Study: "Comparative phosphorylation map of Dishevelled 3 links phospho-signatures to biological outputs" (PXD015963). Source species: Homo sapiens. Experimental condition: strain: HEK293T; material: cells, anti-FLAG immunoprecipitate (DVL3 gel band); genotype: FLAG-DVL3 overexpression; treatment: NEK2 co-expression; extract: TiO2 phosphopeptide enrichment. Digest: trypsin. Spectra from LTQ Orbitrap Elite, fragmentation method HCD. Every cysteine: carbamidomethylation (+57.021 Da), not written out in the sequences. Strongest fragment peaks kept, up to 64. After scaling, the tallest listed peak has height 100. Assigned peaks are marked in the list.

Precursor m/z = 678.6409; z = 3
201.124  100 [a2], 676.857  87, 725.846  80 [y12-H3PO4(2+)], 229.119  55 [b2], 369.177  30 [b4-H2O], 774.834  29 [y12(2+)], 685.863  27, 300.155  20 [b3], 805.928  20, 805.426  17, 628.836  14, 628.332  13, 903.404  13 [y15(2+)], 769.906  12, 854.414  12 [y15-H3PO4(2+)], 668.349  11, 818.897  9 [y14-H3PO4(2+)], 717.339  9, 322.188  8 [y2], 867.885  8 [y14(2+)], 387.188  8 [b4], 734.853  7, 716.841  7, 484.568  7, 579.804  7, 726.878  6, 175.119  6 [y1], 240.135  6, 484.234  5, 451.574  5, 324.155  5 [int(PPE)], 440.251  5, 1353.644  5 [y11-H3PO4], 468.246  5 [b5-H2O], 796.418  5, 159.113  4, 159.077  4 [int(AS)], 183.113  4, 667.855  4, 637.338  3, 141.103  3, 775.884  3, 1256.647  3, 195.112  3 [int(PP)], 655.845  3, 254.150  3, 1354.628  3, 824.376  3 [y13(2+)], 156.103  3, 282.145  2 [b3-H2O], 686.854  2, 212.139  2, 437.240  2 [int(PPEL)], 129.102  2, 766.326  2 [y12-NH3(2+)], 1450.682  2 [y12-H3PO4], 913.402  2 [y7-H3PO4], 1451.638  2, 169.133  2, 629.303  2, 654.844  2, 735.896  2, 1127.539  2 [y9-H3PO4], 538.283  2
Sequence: DLASVPPELTAS(+79.97)RQS(+79.97)FR - 80%; or DLASVPPELT(+79.97)ASRQS(+79.97)FR - 10%; or DLASVPPELT(+79.97)AS(+79.97)RQSFR - 5%
Protein's organism: Homo sapiens